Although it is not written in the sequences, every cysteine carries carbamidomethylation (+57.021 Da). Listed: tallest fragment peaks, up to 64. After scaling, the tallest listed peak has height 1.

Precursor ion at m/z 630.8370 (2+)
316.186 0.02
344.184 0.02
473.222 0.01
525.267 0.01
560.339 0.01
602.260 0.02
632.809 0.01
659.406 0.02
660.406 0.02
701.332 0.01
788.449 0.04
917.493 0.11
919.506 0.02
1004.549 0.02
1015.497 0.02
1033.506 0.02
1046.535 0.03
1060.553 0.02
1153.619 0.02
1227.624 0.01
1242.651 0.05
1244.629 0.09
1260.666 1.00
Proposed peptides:
1. K(hib)EEEVSNLVK	fairly confident
Modified residues: hydroxyisobutyrylation on K1
Formula: C54H93N13O21
Source protein: Peroxisomal trans-2-enoyl-CoA reductase (Pecr, Q99MZ7)
Residues: 83-92
Taxon: Mus musculus
Residues the ladder does not order: S6-L8, V9-K10
Assignments: {"1260.666": "parent", "917.493": "y8", "788.449": "y7", "1046.535": "y9", "316.186": "a2", "659.406": "y6", "1015.497": "b8", "344.184": "b2", "602.260": "b4", "701.332": "b5", "473.222": "b3", "560.339": "y5"}

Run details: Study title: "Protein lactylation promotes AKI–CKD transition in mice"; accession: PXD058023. Sample origin: Mus musculus. Experimental condition: material: kidney. The protease used was trypsin. Which instrument? timsTOF Pro. Note that fragments of known charge are reported as if singly charged.